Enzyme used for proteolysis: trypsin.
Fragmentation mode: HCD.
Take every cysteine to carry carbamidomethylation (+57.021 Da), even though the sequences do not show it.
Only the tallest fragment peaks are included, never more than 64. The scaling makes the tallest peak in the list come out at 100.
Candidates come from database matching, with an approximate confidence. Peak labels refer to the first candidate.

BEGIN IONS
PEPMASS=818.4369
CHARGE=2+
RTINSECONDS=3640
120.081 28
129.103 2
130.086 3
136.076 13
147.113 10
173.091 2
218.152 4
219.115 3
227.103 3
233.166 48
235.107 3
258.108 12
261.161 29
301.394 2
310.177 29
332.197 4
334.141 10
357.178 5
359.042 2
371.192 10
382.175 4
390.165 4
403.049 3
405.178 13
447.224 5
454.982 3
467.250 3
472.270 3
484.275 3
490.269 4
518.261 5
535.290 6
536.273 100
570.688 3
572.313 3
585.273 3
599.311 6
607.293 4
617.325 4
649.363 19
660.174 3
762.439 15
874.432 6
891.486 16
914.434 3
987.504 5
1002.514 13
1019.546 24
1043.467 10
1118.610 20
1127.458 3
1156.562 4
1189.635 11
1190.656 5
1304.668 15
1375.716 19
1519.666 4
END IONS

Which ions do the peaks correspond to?
536.27 → y4
233.17 → a2
261.16 → b2
310.18 → y2
120.08 → imm. F
1019.55 → y8
1118.61 → y9
649.36 → y5
1375.72 → y12
891.49 → y7
762.44 → y6
1304.67 → y11
136.08 → imm. Y
1002.51 → y8-NH3
405.18 → int(FADA)
258.11 → int(QE)
1189.64 → y10
371.19 → int(QEL)
147.11 → y1
334.14 → int(FAD)
599.31 → b6-H2O
874.43 → b8
518.26 → b5
987.50 → b9
447.22 → b4
357.18 → int(VQE)
332.20 → b3
490.27 → a5
617.33 → b6
390.17 → int(PQ(+0.98)Y)
227.10 → int(PQ(+0.98))
484.28 → int(QELL)
219.12 → int(FA)
130.09 → y1-NH3
129.10 → y1-H2O

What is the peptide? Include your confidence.
LFADAVQELLPQ(+0.98)YK [0.99]

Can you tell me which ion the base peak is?
The peak at m/z 536.273 comes from y4, that is, the last 4 residues (PQYK), charge 1+.

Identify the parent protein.
DNA replication licensing factor MCM7 (MCM7, P33993), residues 76 to 89.

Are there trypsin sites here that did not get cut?
The peptide contains none.